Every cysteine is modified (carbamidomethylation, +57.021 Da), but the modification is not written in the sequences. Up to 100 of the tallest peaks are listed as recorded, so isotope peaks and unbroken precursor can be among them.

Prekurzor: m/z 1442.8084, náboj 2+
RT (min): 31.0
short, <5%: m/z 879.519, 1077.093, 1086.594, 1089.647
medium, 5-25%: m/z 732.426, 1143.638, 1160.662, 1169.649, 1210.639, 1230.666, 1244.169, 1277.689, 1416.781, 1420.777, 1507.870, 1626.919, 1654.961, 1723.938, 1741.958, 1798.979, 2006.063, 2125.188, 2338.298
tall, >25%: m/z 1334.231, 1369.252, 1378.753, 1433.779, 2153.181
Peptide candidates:
#1 VGLKNPNRPIASFIFSGPTGVGKSELAK: 90%
Chemical formula: C131H214N36O37 | Mass error: +1.8 ppm | Backbone bonds with an ion: 11 of 27 | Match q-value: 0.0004 | Precursor neutral mass: 2883.602 Da | Stretches of unproven order: V1-K4, N5-R8, P9-I10, A11-I14, P18-V21, G22-K23, S24-E25, A27-K28
Explained peaks: [(1433.779, "precursor-H2O 2+"), (2153.181, "b21"), (1334.231, "b26 2+"), (1277.689, "b25 2+"), (2125.188, "a21"), (2338.298, "b23"), (1798.979, "b17"), (1654.961, "b15"), (1723.938, "b16-H2O"), (1507.870, "b14"), (2006.063, "y20"), (732.426, "y7"), (1741.958, "b16"), (1244.169, "y24 2+"), (1230.666, "y13"), (1143.638, "y12"), (1169.649, "b23 2+"), (1160.662, "b23-H2O 2+"), (879.519, "b8"), (1077.093, "b21 2+"), (1089.647, "b10")]

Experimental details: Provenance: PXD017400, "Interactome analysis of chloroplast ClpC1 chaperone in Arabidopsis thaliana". Derived from Arabidopsis thaliana. Sample details: material: rosette leaf, StrepTactin affinity eluate. Proteolytic enzyme: trypsin. The instrument used was Q Exactive.